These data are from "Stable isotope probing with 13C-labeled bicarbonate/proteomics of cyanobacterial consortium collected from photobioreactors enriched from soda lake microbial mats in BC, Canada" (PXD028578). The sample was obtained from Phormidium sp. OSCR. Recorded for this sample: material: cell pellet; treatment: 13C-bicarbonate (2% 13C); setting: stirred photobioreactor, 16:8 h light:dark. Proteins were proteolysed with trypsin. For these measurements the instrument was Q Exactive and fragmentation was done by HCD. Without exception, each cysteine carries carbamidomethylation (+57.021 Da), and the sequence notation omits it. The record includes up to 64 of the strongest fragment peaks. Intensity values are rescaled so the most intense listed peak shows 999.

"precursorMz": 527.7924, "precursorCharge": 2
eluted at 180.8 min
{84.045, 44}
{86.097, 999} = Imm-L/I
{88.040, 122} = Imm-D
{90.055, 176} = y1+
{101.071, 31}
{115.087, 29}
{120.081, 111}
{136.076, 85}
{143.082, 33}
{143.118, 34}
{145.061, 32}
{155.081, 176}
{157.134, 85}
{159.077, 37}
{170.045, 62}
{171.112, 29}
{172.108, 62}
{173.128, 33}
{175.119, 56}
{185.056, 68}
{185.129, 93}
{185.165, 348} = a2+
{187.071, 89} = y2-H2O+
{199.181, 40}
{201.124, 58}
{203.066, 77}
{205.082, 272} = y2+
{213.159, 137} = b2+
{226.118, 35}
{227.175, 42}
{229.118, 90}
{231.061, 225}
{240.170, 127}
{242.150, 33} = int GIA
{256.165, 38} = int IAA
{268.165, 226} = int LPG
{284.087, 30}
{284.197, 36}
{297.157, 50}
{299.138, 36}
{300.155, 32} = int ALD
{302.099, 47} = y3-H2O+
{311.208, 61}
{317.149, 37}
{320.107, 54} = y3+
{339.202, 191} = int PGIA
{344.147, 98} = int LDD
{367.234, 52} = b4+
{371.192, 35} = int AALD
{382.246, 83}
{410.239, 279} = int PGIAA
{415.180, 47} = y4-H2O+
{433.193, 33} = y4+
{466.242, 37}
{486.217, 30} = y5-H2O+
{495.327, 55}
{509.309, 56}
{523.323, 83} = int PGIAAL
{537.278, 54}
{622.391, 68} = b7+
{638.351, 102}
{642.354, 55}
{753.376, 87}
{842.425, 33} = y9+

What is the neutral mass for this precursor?
1053.570 Da, found by subtracting 1.00728 from the m/z and multiplying the difference by 2.

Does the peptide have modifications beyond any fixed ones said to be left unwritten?
No, there is none to report.

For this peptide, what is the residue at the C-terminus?
A, alanine.

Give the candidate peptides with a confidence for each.
VLPGIAALDDA 99%